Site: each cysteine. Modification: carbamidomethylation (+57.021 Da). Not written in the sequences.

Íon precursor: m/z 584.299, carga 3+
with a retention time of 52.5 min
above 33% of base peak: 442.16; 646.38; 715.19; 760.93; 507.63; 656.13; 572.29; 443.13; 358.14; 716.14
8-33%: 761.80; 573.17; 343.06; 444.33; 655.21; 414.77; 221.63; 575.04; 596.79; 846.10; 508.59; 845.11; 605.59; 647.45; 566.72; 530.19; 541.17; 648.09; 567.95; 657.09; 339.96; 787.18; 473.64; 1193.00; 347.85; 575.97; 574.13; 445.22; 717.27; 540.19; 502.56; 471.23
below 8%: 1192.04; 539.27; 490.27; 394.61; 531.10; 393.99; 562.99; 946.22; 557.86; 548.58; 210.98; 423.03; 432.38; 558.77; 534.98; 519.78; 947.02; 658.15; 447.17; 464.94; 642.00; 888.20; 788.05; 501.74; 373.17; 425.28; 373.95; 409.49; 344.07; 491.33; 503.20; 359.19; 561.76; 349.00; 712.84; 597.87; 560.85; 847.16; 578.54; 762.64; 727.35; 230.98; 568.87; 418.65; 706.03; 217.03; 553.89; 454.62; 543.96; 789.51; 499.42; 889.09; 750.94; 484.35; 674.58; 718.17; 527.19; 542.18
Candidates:
#1 ETPEGHVITMDVPGLR | 0.99
Calculated monoisotopic mass: 1749.8720 Da | Explained intensity: 40% | Backbone bonds with an ion: 6 of 15 | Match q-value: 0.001 | Order not fixed by the main ion series: E1-T2, P3-E4, G5-T9, P13-R16
What each peak is:
ion	m/z
y4	442.16
y4 2+	221.63
y5	541.17
y6	656.13
y7	787.18
y12 2+	648.09
y14 2+	760.93
y14 3+	507.63
b2	230.98
b11 2+	605.59
b12 2+	655.21
b9-H2O 2+	473.64
b11-H2O 2+	596.79
b12-H2O 2+	646.38
y4 13C	443.13
y5 13C	542.18
y6 13C	657.09
y7 13C	788.05

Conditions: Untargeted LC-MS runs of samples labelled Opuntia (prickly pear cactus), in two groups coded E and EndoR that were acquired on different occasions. Proteins were digested with trypsin. Spectra were acquired by CID fragmentation. Low-resolution MS/MS; allow 0.5 m/z on fragment masses.